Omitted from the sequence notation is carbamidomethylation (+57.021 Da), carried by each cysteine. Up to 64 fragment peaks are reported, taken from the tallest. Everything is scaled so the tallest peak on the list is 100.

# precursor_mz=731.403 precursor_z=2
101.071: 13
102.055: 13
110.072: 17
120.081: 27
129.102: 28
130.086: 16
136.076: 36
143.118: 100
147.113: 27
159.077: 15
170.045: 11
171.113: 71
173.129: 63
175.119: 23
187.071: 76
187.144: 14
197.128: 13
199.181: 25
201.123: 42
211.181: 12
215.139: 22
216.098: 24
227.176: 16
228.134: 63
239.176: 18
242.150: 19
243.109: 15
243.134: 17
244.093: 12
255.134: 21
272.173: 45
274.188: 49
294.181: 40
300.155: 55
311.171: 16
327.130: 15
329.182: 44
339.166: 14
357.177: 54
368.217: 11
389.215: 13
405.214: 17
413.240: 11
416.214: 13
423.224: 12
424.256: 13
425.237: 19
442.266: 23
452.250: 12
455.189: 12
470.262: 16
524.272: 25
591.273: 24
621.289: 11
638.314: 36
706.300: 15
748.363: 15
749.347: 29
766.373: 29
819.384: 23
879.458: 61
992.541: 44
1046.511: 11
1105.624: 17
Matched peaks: 147.113 [y1 +K], 294.181 [y2 +F], 423.224 [y3 +E], 524.272 [y4 +T], 638.314 [y5 +N], 766.373 [y6 +Q], 879.458 [y7 +I], 992.541 [y8 +I], 1105.624 [y9 +I], 171.113 [b2 +GL], 228.134 [b3 +G], 357.177 [b4 +E], 470.262 [b5 +I], 129.102 [y1-H2O], 130.086 [y1-NH3], 405.214 [y3-H2O], 621.289 [y5-NH3], 748.363 [y6-H2O], 749.347 [y6-NH3], 339.166 [b4-H2O], 452.250 [b5-H2O], 143.118 [a2], 329.182 [a4], 442.266 [a5], 159.077 [internal GE-CO], 187.071 [internal GE], 199.181 [internal II-CO], 215.139 [internal EI-CO], 216.098 [internal NT], 227.176 [internal II], 242.150 [internal IQ], 243.109 [internal QN], 243.134 [internal EI], 300.155 [internal LGE], 413.240 [internal LGEI], 101.071 [imm(Q)], 102.055 [imm(E)], 120.081 [imm(F)]
Plausible peptides:
1. GLGEIIIQNTEFK, probability 99%
Mods: none
Elemental formula: C66H108N16O21
Bonds covered: 11 of 12
Precursor neutral mass: 1460.791 Da

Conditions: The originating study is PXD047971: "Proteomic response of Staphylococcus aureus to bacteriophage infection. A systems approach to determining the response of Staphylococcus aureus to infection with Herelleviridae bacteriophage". The biological material was derived from Staphylococcus aureus. Recorded for this sample: strain: SA191REV (sequence type 239); material: cells; medium: LB. Digest: trypsin. The experiment used Q Exactive HF as its mass spectrometer.